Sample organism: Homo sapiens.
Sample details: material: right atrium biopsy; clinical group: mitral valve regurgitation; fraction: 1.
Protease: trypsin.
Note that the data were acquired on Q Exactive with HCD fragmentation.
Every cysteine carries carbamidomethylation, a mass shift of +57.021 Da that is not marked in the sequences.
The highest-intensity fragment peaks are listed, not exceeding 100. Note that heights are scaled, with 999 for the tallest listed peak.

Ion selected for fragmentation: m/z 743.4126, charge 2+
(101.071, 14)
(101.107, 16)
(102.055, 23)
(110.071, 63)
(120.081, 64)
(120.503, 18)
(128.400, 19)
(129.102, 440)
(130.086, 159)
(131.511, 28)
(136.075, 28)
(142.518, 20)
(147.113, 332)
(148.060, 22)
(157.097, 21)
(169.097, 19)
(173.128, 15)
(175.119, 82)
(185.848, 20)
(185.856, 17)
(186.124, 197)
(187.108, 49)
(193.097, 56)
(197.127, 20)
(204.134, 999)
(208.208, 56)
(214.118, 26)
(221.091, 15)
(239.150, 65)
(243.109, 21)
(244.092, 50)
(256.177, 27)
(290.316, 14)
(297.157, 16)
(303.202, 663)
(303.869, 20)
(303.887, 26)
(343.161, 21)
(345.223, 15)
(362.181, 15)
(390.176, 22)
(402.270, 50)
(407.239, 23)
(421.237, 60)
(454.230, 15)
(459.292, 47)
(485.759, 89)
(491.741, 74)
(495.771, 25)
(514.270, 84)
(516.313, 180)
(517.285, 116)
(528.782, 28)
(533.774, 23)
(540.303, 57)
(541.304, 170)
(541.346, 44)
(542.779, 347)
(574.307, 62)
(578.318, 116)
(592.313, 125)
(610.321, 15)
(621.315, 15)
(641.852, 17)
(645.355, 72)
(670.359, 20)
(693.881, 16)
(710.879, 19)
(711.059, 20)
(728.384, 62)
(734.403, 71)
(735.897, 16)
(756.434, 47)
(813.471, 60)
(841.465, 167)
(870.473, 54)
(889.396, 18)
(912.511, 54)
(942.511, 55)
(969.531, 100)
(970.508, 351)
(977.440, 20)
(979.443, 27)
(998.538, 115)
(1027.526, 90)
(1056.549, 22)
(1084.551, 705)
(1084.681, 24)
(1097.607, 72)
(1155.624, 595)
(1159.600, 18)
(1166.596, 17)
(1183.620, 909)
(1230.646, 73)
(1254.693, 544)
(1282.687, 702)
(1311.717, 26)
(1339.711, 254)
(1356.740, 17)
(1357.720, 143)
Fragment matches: 147.11 -> y1, 204.13 -> y2, 303.20 -> y3, 402.27 -> y4, 459.29 -> y5, 516.31 -> y6, 645.36 -> y7, 912.51 -> y10, 969.53 -> y11, 1159.60 -> y12, 1230.65 -> y13, 693.88 -> y14(2+), 256.18 -> b2, 517.29 -> b4, 574.31 -> b5, 728.38 -> b7, 841.47 -> b8, 421.24 -> b8(2+), 970.51 -> b9, 485.76 -> b9(2+), 1027.53 -> b10, 514.27 -> b10(2+), 1084.55 -> b11, 542.78 -> b11(2+), 1183.62 -> b12, 592.31 -> b12(2+), 1282.69 -> b13, 641.85 -> b13(2+), 1339.71 -> b14, 670.36 -> b14(2+), 129.10 -> y1-H2O, 130.09 -> y1-NH3, 186.12 -> y2-H2O, 187.11 -> y2-NH3, 239.15 -> b2-NH3, 533.77 -> b11-H2O(2+), 1166.60 -> b12-NH3, 813.47 -> a8, 942.51 -> a9, 1155.62 -> a12, 1254.69 -> a13, 1311.72 -> a14, 734.40 -> precursor-H2O(2+), 157.10 -> int(GV), 214.12 -> int(GGV), 244.09 -> int(EGG), 343.16 -> int(EGGV), 454.23 -> int(PGLEG), 101.11 -> immonium K, 102.06 -> immonium E
Peptide: VRAW[Trp->Kynurenin]GPGLEGGVVGK
Est. probability: 0.90
Modified residues: oxidation to kynurenine on W4
Chemical formula: C66H108N20O19
Calculated mass: 1484.8100 Da
Share of listed intensity explained: 83%
Backbone bonds with an ion: 13 of 14
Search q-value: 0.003
Taxon: Homo sapiens
Measured neutral mass: 1484.811 Da
Stretches of unproven order: P6-G7